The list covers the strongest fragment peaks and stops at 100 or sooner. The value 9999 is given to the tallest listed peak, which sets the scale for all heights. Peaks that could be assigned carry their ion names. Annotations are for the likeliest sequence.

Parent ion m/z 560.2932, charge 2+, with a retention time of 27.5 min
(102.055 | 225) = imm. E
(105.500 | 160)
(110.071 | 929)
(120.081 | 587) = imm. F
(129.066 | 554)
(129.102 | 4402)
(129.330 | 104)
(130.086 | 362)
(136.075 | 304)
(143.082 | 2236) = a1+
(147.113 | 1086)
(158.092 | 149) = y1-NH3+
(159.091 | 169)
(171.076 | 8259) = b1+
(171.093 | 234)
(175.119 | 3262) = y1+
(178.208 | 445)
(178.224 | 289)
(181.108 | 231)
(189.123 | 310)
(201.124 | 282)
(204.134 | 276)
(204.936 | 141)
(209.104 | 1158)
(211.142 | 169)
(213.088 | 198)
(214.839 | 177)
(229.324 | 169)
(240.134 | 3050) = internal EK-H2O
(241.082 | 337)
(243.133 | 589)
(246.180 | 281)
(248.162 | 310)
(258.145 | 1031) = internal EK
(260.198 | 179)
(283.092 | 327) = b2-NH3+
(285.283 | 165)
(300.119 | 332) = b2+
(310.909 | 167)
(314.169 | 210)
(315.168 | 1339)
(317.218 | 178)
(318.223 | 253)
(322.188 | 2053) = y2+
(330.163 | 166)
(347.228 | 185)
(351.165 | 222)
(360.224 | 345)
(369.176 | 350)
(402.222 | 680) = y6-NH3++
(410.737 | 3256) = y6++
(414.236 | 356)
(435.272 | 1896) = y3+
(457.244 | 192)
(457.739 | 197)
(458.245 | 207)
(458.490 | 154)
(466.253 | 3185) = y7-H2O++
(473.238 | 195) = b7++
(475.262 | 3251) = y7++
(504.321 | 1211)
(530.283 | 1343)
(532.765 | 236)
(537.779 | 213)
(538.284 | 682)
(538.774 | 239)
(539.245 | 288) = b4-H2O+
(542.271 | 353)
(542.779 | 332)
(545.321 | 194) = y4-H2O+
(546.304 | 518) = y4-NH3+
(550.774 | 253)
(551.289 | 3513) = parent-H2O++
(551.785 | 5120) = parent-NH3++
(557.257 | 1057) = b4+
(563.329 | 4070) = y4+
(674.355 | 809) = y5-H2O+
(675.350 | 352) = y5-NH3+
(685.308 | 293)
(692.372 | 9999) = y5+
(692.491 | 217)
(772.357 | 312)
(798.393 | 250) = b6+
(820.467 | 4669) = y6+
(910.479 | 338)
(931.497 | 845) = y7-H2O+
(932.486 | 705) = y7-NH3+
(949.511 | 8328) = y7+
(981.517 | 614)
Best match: (ac)-QEKEQLFR (prob. 0.85)
Chemical formula: C49H78N14O16
Calculated mass: 1118.5720 Da
Explained intensity: 75%
Bond coverage: 7 of 7
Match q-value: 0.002
Precursor neutral mass: 1118.572 Da
Residues whose order the peaks leave open: none

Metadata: Sample details: run type: standard; material: synthetic tryptic peptide pool. Instrument: Orbitrap Fusion ETD, HCD. Material: synthetic peptides.